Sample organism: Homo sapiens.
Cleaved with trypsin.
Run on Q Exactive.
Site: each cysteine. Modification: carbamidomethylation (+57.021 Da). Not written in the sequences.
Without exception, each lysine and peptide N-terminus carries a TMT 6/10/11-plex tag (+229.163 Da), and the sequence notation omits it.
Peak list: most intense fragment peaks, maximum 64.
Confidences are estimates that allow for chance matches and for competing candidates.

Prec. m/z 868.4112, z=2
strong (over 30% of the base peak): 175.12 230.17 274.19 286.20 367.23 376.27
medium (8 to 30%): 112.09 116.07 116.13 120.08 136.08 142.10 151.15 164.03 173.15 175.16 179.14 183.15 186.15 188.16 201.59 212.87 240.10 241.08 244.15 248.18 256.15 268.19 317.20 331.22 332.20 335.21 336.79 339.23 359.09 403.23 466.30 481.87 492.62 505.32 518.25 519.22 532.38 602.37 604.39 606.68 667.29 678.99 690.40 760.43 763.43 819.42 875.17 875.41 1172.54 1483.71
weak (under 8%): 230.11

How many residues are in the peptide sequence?
12 residues.

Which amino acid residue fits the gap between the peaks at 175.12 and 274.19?
The separation is 99.07, consistent with valine (V) at residue mass 99.07.

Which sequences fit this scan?
HVLS(+79.97)DLEDDEVR (high)

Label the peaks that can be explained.
175.12: y1+, 274.19: y2+, 403.23: y3+, 518.25: y4+, 875.41: y7+, 367.23: b1+, 466.30: b2+, 667.29: b9++, 1172.54: y10-H3PO4+, 763.43: b5-H3PO4+, 339.23: a1+, 819.42: parent-H3PO4++, 112.09: Imm-R-NH3, 230.17: whole tag